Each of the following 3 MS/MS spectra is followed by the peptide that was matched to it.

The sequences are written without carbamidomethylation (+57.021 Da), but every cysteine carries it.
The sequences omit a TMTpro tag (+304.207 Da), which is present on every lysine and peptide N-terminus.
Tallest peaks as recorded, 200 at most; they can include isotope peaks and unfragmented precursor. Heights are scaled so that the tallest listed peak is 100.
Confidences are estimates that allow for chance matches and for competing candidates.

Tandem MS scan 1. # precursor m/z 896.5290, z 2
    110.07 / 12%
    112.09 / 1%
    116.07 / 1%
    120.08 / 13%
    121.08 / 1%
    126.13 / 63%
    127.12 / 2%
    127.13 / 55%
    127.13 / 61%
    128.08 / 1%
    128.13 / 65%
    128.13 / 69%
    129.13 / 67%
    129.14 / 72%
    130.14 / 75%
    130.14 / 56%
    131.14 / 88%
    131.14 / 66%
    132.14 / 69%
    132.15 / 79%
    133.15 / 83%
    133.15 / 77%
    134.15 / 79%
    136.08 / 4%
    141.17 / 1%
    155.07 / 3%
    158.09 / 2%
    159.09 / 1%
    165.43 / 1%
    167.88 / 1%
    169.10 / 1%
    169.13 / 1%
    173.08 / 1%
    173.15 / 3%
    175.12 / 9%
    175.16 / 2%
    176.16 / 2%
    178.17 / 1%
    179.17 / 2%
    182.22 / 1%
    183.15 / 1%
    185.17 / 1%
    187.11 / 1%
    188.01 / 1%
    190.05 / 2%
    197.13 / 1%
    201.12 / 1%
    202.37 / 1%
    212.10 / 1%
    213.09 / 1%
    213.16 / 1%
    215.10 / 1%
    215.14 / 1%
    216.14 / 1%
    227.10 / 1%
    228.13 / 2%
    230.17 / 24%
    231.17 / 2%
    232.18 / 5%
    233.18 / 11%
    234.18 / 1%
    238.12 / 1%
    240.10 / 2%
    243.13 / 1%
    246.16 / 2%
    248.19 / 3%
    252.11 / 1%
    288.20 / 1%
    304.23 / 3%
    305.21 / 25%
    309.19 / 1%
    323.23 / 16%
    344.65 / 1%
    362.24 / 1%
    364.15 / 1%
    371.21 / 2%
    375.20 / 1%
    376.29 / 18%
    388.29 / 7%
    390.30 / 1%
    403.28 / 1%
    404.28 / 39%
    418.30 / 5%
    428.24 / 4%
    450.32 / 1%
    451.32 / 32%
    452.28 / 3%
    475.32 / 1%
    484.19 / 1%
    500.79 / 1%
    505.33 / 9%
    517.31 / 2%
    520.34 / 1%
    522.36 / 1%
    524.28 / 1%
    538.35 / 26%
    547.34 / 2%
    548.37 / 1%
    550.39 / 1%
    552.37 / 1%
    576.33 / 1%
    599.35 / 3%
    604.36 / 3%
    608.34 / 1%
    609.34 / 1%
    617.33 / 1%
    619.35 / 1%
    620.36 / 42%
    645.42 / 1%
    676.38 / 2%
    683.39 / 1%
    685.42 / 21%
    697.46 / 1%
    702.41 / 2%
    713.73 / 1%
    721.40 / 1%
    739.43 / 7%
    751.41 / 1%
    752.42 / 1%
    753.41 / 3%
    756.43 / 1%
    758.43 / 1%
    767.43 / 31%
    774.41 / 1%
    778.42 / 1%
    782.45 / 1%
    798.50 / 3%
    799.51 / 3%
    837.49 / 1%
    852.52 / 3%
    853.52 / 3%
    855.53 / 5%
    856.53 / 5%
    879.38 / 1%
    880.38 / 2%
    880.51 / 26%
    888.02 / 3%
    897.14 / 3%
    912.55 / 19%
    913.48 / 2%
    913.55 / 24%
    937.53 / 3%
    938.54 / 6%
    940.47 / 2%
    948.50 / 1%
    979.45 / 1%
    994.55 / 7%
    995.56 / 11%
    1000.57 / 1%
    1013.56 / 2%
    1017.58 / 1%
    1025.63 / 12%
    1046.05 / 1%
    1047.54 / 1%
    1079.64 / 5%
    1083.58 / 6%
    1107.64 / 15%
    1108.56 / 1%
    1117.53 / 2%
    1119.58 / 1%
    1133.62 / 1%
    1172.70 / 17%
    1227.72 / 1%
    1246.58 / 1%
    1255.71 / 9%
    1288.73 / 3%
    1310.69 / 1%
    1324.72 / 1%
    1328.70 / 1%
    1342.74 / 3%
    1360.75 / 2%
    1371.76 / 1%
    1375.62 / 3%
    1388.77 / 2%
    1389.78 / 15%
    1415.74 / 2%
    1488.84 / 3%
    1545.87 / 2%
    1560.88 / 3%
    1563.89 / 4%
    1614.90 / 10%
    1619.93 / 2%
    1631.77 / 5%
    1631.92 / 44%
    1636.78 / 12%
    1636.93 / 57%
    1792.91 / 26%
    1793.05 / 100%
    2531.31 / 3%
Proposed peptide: VTDFIGGLFSK (very high)
Labelled peaks:
  131.14 tag reporter
  133.15 tag reporter
  132.15 tag reporter
  134.15 tag reporter
  133.15 tag reporter
  130.14 tag reporter
  129.14 tag reporter
  128.13 tag reporter
  132.14 tag reporter
  129.13 tag reporter
  131.14 tag reporter
  128.13 tag reporter
  126.13 tag reporter
  127.13 tag reporter
  130.14 tag reporter
  127.13 tag reporter
  620.36 b3
  404.28 b1
  451.32 y1
  767.43 b4
  538.35 y2
  880.51 b5
  305.21 tag ion
  685.42 y3
  912.55 y6
  376.29 a1
  1172.70 y8
  1107.64 b8
  120.08 imm(F)
  1025.63 y7
  505.33 b2
  994.55 b7
  739.43 a4
  856.53 y5 isotope
  855.53 y5
  1079.64 a8
  888.02 p-NH3++
  937.53 b6
  798.50 y4
  853.52 a5 isotope
  852.52 a5
  1388.77 y10
  228.13 internal IGG
  127.12 tag reporter
  375.20 internal FIGG
  520.34 y2-H2O
  121.08 imm(F) isotope
  364.15 internal TDF

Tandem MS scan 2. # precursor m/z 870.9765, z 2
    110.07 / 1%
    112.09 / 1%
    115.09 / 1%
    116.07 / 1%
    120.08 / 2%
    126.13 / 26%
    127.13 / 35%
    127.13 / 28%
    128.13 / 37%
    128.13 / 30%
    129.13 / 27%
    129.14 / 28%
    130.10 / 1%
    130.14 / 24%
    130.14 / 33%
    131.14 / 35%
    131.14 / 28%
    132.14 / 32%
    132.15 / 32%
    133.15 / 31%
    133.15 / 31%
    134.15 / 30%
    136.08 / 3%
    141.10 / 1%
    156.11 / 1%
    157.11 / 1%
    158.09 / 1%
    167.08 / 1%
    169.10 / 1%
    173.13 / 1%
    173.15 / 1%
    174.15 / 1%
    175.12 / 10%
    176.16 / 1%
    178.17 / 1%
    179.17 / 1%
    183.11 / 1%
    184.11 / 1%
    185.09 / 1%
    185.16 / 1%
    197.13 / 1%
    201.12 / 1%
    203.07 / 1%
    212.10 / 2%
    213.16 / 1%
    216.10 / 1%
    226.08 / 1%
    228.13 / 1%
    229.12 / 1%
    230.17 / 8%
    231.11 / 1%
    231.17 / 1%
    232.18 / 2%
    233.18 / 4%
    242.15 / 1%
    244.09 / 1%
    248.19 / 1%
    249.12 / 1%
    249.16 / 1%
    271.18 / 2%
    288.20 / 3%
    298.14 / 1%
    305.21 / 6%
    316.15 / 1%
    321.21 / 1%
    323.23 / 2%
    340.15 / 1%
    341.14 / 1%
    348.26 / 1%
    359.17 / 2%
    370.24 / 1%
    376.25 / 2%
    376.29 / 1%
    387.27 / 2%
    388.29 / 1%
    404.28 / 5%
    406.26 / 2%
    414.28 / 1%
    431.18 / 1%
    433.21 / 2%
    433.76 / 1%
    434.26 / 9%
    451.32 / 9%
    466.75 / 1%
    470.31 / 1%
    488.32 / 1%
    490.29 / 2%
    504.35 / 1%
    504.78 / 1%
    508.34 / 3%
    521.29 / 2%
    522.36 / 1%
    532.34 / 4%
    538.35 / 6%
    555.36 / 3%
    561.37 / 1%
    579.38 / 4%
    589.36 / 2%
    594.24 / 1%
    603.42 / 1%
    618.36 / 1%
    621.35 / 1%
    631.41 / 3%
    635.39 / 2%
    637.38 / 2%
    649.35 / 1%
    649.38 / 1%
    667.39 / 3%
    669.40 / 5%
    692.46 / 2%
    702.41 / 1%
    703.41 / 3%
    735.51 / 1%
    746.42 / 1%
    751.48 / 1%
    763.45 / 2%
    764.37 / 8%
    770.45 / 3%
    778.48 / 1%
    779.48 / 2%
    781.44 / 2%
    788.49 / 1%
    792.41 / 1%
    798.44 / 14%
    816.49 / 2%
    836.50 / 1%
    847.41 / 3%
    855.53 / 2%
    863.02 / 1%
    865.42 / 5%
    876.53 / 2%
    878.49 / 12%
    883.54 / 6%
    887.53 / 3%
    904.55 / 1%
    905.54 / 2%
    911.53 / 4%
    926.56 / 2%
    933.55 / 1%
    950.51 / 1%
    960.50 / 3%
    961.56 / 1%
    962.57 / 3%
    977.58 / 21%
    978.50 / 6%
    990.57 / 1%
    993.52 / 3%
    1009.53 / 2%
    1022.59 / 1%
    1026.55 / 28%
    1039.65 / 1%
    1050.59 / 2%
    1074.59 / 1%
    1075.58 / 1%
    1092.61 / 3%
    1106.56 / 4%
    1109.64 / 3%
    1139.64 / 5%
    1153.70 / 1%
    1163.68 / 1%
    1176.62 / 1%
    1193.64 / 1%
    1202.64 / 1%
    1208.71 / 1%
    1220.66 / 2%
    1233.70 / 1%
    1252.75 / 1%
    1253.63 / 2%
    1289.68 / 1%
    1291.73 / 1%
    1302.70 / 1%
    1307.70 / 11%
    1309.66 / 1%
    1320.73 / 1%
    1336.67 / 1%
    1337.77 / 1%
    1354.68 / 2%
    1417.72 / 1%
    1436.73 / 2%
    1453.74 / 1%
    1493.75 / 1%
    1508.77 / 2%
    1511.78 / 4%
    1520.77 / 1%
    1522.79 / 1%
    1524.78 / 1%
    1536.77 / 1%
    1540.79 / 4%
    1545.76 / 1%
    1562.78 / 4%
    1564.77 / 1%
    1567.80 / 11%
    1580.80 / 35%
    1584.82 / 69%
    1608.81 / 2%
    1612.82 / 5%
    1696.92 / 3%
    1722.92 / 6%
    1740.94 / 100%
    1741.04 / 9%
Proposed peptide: ESQDTLQFTVLR (very high)
Labelled peaks:
  1740.94 p
  128.13 tag reporter
  127.13 tag reporter
  131.14 tag reporter
  130.14 tag reporter
  132.14 tag reporter
  132.15 tag reporter
  133.15 tag reporter
  133.15 tag reporter
  134.15 tag reporter
  128.13 tag reporter
  127.13 tag reporter
  131.14 tag reporter
  129.14 tag reporter
  129.13 tag reporter
  126.13 tag reporter
  130.14 tag reporter
  977.58 y8
  1307.70 y11
  175.12 y1
  434.26 b1
  764.37 b4
  978.50 b6
  305.21 tag ion
  865.42 b5
  1106.56 b7
  288.20 y2
  1092.61 y9
  960.50 b6-H2O
  847.41 b5-H2O
  271.18 y2-NH3
  1220.66 y10
  1436.73 b10-NH3
  876.53 y7
  1253.63 b8
  635.39 y5
  120.08 imm(F)
  521.29 b2
  763.45 y6
  406.26 a1
  1354.68 b9
  387.27 y3
  488.32 y4
  649.35 b3
  1336.67 b9-H2O
  158.09 y1-NH3
  1075.58 y9-NH3
  621.35 a3
  157.11 y1-H2O
  370.24 y3-NH3
  746.42 y6-NH3
  112.09 imm(R-NH3)
  1289.68 y11-H2O
  950.51 a6
  618.36 y5-NH3
  1453.74 b10
  1074.59 y9-H2O
  470.31 y4-H2O

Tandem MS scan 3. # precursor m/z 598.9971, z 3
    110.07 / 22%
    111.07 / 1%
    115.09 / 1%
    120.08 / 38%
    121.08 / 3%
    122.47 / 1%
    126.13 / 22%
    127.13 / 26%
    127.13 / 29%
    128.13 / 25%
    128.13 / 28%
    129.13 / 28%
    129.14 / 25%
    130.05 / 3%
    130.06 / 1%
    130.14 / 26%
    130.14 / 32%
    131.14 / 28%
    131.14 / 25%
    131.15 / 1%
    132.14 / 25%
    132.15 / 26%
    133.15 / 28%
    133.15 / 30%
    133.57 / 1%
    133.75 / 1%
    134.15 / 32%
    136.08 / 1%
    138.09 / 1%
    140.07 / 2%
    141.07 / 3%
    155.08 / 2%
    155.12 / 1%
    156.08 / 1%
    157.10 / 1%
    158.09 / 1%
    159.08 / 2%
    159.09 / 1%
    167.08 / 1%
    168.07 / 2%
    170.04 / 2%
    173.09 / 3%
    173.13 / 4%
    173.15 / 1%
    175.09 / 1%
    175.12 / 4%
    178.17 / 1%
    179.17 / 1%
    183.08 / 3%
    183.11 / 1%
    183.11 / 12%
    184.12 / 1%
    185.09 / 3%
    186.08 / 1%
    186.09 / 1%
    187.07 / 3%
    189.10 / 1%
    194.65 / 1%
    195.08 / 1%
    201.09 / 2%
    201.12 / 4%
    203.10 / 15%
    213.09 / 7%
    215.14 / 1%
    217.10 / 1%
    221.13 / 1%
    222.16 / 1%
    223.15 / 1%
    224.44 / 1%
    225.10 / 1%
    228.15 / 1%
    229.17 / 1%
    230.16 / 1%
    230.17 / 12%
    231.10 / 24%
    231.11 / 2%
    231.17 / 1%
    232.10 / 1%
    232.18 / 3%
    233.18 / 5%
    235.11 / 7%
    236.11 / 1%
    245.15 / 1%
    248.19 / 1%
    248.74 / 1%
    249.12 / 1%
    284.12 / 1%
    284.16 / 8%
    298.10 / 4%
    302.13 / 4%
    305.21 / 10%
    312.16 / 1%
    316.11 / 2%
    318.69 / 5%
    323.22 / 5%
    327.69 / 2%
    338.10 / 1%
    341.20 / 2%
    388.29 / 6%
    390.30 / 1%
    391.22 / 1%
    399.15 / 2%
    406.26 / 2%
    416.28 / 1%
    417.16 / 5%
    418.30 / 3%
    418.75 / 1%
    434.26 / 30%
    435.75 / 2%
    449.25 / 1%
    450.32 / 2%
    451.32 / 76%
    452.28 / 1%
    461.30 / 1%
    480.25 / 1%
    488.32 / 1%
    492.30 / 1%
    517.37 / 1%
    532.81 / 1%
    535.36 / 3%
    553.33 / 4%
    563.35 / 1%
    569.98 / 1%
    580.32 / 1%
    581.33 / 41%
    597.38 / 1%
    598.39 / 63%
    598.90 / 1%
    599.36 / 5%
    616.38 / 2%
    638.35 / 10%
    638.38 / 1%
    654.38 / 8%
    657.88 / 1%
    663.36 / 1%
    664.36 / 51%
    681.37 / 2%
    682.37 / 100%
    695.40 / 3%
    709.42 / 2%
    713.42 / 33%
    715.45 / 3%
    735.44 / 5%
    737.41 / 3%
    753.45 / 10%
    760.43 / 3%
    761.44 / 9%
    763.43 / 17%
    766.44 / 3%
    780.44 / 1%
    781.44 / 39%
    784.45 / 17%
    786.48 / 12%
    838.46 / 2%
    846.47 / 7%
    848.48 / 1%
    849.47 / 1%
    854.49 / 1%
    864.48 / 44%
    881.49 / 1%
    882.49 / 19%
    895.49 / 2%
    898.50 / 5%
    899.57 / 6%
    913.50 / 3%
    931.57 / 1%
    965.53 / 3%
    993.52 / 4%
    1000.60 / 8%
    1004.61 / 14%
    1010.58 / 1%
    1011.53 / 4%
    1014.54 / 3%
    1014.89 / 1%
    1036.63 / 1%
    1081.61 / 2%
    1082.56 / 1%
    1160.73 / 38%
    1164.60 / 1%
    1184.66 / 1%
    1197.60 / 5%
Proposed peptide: EFTVTEADFK (very high)
Labelled peaks:
  682.37 b3
  451.32 y1
  664.36 b3-H2O
  864.48 b5-H2O
  581.33 b2
  781.44 b4
  120.08 imm(F)
  713.42 y3
  134.15 tag reporter
  130.14 tag reporter
  133.15 tag reporter
  434.26 b1
  127.13 tag reporter
  131.14 tag reporter
  128.13 tag reporter
  133.15 tag reporter
  129.13 tag reporter
  127.13 tag reporter
  132.15 tag reporter
  130.14 tag reporter
  131.14 tag reporter
  132.14 tag reporter
  128.13 tag reporter
  129.14 tag reporter
  231.10 internal TE
  126.13 tag reporter
  882.49 b5
  784.45 y4
  763.43 b4-H2O
  203.10 internal TE-CO
  183.11 internal TV-H2O
  305.21 tag ion
  753.45 a4
  654.38 a3
  213.09 internal TE-H2O
  1197.60 b8
  417.16 internal TEAD
  298.10 internal EAD-H2O
  553.33 a2
  302.13 internal TEA
  201.12 internal TV
  1011.53 b6
  993.52 b6-H2O
  173.13 internal TV-CO
  913.50 y5
  183.08 internal EA-H2O
  173.09 internal EA-CO
  187.07 internal AD
  1014.54 y6
  766.44 y4-H2O
  121.08 imm(F) isotope
  695.40 y3-H2O
  406.26 a1
  895.49 y5-H2O
  159.08 internal AD-CO
  316.11 internal EAD
  681.37 y9++
  201.09 internal EA
  231.11 internal FT-H2O
  232.10 internal TE isotope
  854.49 a5
  284.12 internal TEA-H2O
  1082.56 b7
  184.12 internal TV-H2O isotope
  131.15 tag reporter
  221.13 internal FT-CO
  249.12 internal FT

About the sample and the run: Species of origin: Python bivittatus. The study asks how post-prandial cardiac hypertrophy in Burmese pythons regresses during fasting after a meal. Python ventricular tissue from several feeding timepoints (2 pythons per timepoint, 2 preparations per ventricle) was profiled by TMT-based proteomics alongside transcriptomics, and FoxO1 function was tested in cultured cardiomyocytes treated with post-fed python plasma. Protease: trypsin. Spectra from Q Exactive HF-X. Charge deconvolution was applied to those fragments whose charge was readable.